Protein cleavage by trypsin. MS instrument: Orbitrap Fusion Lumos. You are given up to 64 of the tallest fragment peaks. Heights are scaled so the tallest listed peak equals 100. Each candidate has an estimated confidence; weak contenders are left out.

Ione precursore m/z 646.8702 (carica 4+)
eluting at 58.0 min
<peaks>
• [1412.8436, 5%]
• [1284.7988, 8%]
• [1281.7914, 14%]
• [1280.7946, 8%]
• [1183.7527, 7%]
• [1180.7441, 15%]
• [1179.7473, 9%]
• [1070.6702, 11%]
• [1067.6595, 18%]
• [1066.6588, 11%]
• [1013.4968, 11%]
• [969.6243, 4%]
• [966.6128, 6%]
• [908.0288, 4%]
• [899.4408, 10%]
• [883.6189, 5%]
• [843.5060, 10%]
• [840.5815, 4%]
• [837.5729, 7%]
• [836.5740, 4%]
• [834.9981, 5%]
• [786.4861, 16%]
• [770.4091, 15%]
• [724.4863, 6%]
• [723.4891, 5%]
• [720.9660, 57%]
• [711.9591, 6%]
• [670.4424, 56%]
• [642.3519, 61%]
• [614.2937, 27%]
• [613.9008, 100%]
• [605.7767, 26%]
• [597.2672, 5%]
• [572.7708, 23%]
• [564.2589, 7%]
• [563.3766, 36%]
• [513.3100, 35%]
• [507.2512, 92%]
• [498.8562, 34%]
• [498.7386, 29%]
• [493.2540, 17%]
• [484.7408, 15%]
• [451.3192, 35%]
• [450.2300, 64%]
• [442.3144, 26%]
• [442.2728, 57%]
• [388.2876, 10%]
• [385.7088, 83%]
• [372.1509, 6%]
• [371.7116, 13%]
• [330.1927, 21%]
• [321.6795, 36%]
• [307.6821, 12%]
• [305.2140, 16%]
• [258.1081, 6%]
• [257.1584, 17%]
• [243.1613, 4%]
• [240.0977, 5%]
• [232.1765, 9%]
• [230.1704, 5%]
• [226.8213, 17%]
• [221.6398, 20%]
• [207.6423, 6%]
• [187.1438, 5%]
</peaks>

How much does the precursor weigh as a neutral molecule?
2583.452 Da, found by subtracting 1.00728 from the m/z and multiplying the difference by 4.

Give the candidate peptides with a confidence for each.
1) [+304.2071]-HAEQENMTLTELK[+304.2071]K[+304.2071] | 99%

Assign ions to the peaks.
221.6398 b_1++, 240.0977 internal-EQ-H2O, 257.1584 b_2++, 258.1081 internal-EQ, 305.2140 cleaved tag, 321.6795 b_3++, 372.1509 internal-QEN, 385.7088 b_4++, 442.2728 b_1, 442.3144 y_2++, 450.2300 b_5++, 451.3192 y_1, 498.7386 b_6-NH3++, 498.8562 y_3++, 507.2512 b_6++, 513.3100 b_2, 563.3766 y_4++, 564.2589 b_7-NH3++, 572.7708 b_7++, 613.9008 y_5++, 614.2937 b_8-H2O++, 642.3519 b_3, 670.4424 y_6++, 711.9591 y_7-H2O++, 720.9660 y_7++, 770.4091 b_4, 786.4861 y_8++, 834.9981 y_9-NH3++, 843.5060 y_9++, 883.6189 y_2, 908.0288 y_10++, 1013.4968 b_6

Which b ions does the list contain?
b1, b2, b3, b4, b5, b6 and b7.